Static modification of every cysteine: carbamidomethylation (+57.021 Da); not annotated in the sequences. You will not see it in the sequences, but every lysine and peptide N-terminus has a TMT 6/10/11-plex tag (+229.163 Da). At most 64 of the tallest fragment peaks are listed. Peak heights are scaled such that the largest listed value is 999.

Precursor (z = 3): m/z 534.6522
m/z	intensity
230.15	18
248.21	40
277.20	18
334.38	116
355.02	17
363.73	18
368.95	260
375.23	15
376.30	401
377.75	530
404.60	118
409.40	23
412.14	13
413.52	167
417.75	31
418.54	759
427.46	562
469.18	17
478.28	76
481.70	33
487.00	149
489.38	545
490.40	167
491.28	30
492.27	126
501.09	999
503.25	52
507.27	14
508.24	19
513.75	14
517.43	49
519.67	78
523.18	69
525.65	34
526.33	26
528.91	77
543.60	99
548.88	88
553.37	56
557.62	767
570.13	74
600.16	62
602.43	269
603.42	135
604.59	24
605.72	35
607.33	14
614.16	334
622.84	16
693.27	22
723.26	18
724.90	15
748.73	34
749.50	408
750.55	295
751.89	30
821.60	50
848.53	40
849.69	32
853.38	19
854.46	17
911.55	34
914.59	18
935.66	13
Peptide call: Q(deam)GHNSVFLIK, probability 70% / QGHN(deam)SVFLIK, probability 20%
Protein match: Hemopexin (HPX, P02790)
Peak annotations (top candidate):
ion	m/z
b4²⁺	334.38
b5-H2O²⁺	368.95
y1	376.30
b5²⁺	377.75
b6²⁺	427.46
y2	489.38
y2 13C	490.40
b7²⁺	501.09
b3	553.37
b8²⁺	557.62
y3	602.43
y3 13C	603.42
b9²⁺	614.16
y4	749.50
y5	848.53

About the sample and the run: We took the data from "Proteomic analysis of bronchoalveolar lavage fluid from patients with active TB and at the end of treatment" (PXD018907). Organism of origin: Homo sapiens. Sample details: material: bronchoalveolar lavage fluid supernatant; mixed groups: active TB pretreatment and end of treatment in one TMT set; extract: albumin and IgG depleted, C18 StageTip fractionated peptides; fraction: fraction 7. Enzyme: trypsin. Note that the data were acquired on Orbitrap Fusion Lumos with CID fragmentation. Low-resolution MS/MS; allow 0.5 m/z on fragment masses.